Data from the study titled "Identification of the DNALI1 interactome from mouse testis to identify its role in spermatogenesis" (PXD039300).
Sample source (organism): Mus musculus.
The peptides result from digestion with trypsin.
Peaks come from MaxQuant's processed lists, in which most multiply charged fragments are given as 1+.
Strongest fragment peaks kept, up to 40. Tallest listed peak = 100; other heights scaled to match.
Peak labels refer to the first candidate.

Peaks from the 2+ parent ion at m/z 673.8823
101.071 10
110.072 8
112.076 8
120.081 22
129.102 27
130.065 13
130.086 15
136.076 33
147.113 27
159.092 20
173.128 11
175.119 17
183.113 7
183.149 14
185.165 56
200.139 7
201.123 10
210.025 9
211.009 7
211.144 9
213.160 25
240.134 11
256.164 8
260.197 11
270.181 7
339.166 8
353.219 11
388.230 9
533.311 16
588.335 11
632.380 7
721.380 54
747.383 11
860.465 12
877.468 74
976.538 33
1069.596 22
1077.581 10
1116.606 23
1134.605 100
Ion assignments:
175.119 → y1
388.230 → y3
721.380 → y5
877.468 → y6
976.538 → y7
1077.581 → y8
1134.605 → y9
213.160 → b2
270.181 → b3
353.219 → b4-H2O
185.165 → a2
173.128 → internal TV-CO
183.113 → internal TV-H2O
201.123 → internal TV
256.164 → internal VK[+27.9949]
120.081 → Imm-F
159.092 → Imm-W
Ranked matches: {"VLGTVK[+27.9949]WFNVR": 0.90}
Modifications: formylation on K6 | Chemical formula: C64H99N17O15 | Calculated monoisotopic mass: 1345.7507 Da | Precursor mass error: -0.5 ppm | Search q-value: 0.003 | Precursor neutral mass: 1345.750 Da | Order not fixed by the main ion series: V1-L2, W7-F8, N9-V10